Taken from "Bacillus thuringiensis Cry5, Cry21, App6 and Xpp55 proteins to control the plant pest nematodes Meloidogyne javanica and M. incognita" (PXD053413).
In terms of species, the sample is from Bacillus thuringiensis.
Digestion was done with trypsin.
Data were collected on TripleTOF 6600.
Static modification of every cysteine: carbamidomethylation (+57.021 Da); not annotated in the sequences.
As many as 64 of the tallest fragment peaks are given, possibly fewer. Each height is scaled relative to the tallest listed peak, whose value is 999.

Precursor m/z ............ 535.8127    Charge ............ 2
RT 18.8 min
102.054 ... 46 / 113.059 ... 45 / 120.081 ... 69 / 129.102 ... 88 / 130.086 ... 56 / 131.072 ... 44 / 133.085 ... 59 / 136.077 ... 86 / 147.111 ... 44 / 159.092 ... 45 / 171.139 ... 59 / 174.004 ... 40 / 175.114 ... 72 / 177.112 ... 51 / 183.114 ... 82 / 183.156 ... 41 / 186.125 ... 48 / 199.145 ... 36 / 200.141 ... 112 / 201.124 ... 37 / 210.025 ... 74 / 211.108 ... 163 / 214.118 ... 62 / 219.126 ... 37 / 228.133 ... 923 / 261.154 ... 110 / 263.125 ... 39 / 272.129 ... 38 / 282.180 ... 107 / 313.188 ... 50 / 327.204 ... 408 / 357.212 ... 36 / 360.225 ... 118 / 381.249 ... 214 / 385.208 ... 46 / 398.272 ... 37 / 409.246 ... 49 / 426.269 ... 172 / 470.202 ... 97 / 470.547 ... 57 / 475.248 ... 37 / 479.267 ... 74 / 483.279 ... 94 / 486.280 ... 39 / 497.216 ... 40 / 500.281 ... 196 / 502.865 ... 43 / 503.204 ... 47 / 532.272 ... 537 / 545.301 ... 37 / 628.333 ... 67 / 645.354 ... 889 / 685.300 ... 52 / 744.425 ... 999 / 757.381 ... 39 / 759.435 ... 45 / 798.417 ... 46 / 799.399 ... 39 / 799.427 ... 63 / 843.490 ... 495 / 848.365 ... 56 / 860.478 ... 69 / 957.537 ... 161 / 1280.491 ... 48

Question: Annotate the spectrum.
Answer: 129.102 = y1-H2O, 130.086 = y1-NH3, 147.111 = y1, 199.145 = internal-VV, 200.141 = a2, 211.108 = b2-NH3, 214.118 = internal-NV, 228.133 = b2, 261.154 = y2, 313.188 = internal-NVV, 327.204 = b3, 360.225 = y3, 385.208 = internal-VIGD, 398.272 = a4, 409.246 = b4-NH3, 426.269 = b4, 475.248 = y4, 479.267 = y9^2+, 532.272 = y5, 628.333 = y6-NH3, 645.354 = y6, 744.425 = y7, 843.490 = y8, 957.537 = y9

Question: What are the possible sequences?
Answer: LNVVIGDVNK
Confidence: 99%

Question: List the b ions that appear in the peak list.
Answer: b2, b3 and b4.